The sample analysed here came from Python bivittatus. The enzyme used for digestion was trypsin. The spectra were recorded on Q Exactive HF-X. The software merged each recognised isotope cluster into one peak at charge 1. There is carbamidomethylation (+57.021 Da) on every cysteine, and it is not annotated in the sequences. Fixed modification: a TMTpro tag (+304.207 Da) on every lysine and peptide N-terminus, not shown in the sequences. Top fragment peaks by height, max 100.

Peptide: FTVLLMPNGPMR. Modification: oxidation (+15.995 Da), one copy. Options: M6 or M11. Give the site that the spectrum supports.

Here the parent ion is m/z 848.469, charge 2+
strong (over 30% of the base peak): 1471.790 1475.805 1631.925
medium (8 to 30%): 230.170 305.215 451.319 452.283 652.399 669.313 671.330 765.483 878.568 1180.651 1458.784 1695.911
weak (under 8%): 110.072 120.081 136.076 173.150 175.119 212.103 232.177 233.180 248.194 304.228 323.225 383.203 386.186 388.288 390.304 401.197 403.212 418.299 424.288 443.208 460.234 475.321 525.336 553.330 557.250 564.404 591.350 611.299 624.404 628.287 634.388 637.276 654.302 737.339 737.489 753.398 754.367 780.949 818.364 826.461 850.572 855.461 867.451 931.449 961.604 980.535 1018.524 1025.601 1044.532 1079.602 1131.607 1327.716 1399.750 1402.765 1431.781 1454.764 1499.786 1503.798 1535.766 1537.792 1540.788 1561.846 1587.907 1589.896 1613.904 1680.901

M6 carries the modification: FTVLLM(ox)PNGPMR. The evidence from y4 at 460.234, y6 at 671.330 and b6 at 1025.601 fits M6 and not M11.

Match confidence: 0.99
Ions assigned: 765.483 is b4; 1180.651 is y11-CH4SO; 452.283 is b1; 305.215 is intact tag; 652.399 is b3; 671.330 is y6; 878.568 is b5; 553.330 is b2; 980.535 is y9-CH4SO; 961.604 is b6-CH4SO; 424.288 is a1; 1079.602 is y10-CH4SO; 1503.798 is b11-H2O; 754.367 is y7-CH4SO; 175.119 is y1; 654.302 is y6-NH3; 867.451 is y8-CH4SO; 120.081 is F immonium; 624.404 is a3; 460.234 is y4; 443.208 is y4-NH3; 557.250 is y5-NH3; 1025.601 is b6; 386.186 is y3-NH3; 634.388 is b3-H2O; 403.212 is y3; 850.572 is a5; 931.449 is y8; 525.336 is a2; 1044.532 is y9; 818.364 is y7; 737.489 is a4